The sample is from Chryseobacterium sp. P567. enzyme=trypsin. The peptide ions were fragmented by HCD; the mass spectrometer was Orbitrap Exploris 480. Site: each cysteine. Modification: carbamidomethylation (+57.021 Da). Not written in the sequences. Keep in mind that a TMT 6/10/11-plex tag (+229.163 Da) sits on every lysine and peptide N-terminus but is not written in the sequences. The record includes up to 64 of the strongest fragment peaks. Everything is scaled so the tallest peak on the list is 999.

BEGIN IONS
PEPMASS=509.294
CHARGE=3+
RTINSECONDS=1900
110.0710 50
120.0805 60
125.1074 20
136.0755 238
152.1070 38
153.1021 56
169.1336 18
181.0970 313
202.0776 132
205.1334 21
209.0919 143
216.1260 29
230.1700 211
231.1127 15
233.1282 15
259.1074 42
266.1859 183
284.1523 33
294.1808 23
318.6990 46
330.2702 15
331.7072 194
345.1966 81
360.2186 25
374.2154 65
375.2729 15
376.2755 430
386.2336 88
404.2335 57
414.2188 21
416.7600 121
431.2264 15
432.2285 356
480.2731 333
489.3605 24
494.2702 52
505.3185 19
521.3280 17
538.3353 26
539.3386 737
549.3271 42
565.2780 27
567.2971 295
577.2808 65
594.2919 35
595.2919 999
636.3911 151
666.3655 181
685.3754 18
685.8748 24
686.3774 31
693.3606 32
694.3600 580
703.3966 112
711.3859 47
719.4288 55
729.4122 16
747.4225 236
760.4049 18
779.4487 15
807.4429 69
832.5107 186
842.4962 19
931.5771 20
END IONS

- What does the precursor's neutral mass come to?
  In daltons, 1524.860, from (m/z − 1.00728) × 3.

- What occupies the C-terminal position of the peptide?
  The residue is lysine (K).

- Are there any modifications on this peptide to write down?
  Yes, it bears dehydration on T6.

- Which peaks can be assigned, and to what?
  [(376.2755, "y1 +K"), (539.3386, "y2 +Y"), (636.3911, "y3 +P"), (318.6990, "y3++"), (719.4288, "y4 +T(-18.01)"), (360.2186, "y4++"), (832.5107, "y5 +L"), (416.7600, "y5++"), (931.5771, "y6 +V"), (345.1966, "b1 +D"), (432.2285, "b2 +S"), (595.2919, "b3 +Y"), (694.3600, "b4 +V"), (807.4429, "b5 +L"), (521.3280, "y2-H2O"), (414.2188, "b2-H2O"), (577.2808, "b3-H2O"), (404.2335, "a2"), (567.2971, "a3"), (666.3655, "a4"), (779.4487, "a5"), (153.1021, "int(T(-18.01)P-CO)"), (181.0970, "int(T(-18.01)P)"), (294.1808, "int(LT(-18.01)P)"), (136.0755, "imm. Y"), (230.1700, "cleaved tag")]

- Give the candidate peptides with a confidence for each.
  {"DSYVLT(-18.01)PYK": "90%"}

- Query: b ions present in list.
  b1, b2, b3, b4 and b5.

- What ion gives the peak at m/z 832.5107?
  Peak m/z 832.5107 -> y5: the last 5 residues (LTPYK), charge 1+.

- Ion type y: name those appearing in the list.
  y1, y2, y3, y4, y5 and y6.